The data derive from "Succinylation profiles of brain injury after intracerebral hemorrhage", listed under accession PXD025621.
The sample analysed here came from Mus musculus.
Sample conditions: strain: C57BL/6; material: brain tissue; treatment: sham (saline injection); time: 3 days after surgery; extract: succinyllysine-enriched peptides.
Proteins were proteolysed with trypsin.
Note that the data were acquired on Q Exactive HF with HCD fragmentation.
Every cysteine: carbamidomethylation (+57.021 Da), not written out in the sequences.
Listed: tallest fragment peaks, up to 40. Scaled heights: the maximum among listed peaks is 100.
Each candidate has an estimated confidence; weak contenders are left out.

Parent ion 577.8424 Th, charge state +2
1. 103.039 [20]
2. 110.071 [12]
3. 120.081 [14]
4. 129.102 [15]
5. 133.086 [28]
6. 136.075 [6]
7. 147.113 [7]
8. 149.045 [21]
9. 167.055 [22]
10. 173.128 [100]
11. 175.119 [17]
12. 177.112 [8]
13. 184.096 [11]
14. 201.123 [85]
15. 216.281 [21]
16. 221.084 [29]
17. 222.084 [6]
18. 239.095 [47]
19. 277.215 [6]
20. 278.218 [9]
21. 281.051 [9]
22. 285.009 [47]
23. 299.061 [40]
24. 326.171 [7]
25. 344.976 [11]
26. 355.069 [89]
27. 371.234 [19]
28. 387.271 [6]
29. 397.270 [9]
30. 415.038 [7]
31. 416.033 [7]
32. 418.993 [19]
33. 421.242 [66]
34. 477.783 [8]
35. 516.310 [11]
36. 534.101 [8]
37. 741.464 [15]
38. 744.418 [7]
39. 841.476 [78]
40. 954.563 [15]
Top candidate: SLLPK[Succinyl]EIVR
Estimated confidence: probable
Molecular formula: C52H91N13O16 | Theoretical neutral mass: 1153.6707 Da | Share of listed intensity explained: 42% | Bond coverage: 6 of 8 | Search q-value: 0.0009 | Source protein: von Willebrand factor A domain-containing protein 8 (Vwa8, Q8CC88) | Observed mass: 1153.670 Da | Order not fixed by the main ion series: S1-L2, I7-V8
Marked peaks:
1. 103.039 [20] ?
2. 110.071 [12] ?
3. 120.081 [14] ?
4. 129.102 [15] ?
5. 133.086 [28] ?
6. 136.075 [6] ?
7. 147.113 [7] ?
8. 149.045 [21] ?
9. 167.055 [22] ?
10. 173.128 [100] a2
11. 175.119 [17] y1
12. 177.112 [8] ?
13. 184.096 [11] ?
14. 201.123 [85] b2
15. 216.281 [21] ?
16. 221.084 [29] ?
17. 222.084 [6] ?
18. 239.095 [47] ?
19. 277.215 [6] ?
20. 278.218 [9] ?
21. 281.051 [9] ?
22. 285.009 [47] ?
23. 299.061 [40] ?
24. 326.171 [7] PK[Succinyl] internal
25. 344.976 [11] ?
26. 355.069 [89] ?
27. 371.234 [19] ?
28. 387.271 [6] y3
29. 397.270 [9] ?
30. 415.038 [7] ?
31. 416.033 [7] ?
32. 418.993 [19] ?
33. 421.242 [66] y6^2+
34. 477.783 [8] y7^2+
35. 516.310 [11] y4
36. 534.101 [8] ?
37. 741.464 [15] ?
38. 744.418 [7] y5
39. 841.476 [78] y6
40. 954.563 [15] y7